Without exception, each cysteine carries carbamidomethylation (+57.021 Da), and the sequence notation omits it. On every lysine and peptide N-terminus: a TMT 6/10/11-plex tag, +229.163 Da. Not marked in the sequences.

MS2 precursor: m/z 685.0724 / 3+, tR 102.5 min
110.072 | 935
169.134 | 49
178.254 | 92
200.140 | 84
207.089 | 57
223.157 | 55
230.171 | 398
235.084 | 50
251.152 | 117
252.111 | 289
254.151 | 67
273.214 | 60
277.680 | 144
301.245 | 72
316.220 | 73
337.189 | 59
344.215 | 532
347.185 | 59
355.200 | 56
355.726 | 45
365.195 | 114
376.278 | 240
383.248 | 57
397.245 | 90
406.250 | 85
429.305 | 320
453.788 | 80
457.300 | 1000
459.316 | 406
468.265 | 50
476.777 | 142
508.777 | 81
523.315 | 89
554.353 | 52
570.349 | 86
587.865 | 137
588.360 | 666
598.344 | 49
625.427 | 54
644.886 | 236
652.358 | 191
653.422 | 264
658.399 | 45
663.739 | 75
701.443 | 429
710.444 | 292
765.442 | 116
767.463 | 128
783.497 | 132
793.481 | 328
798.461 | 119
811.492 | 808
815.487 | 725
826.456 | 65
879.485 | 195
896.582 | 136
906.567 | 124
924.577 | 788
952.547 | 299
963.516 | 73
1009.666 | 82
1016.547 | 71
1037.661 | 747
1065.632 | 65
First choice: NIPVGTLLHNIEM(ox)K (prob. 0.99)
Mods: oxidation on M13; Molecular formula: C86[13C]8H159N21[15N]2O25S; Bonds covered: 13 of 13; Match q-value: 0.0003; Protein: Large ribosomal subunit protein uL2 (rplB, B8G1W9); Protein's organism: Desulfitobacterium hafniense; Precursor neutral mass: 2052.195 Da
Assigned peaks: y1 376.278, y2 523.315, y3 652.358, y4 765.442, y5 879.485, y6 1016.547, y6++ 508.777, b1 344.215, b2 457.300, b3 554.353, b4 653.422, b5 710.444, b6 811.492, b7 924.577, b8 1037.661, b9++ 587.865, b10++ 644.886, y2-CH4SO 459.316, y3-CH4SO 588.360, y4-CH4SO 701.443, y5-CH4SO 815.487, y6-CH4SO 952.547, y6-CH4SO++ 476.777, y7-CH4SO 1065.632, b6-H2O 793.481, b7-H2O 906.567, a1 316.220, a2 429.305, a4 625.427, a6 783.497, a7 896.582, a8 1009.666, p-CH4SO+++ 663.739, LH-CO internal 223.157, LH internal 251.152, HN internal 252.111, PVG internal 254.151, PVGT internal 355.200, LHN internal 365.195, Imm-H 110.072, tag ion 230.171

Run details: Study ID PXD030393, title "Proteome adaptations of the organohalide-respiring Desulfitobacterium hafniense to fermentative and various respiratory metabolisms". Species: Desulfitobacterium hafniense DCB-2. Conditions of this sample: strain: DCB-2; material: cells; extract: OFF-Gel peptide fraction; fraction: 09. Peptides were generated by digestion with trypsin. The instrument was Orbitrap Fusion Lumos, and the fragmentation method was HCD.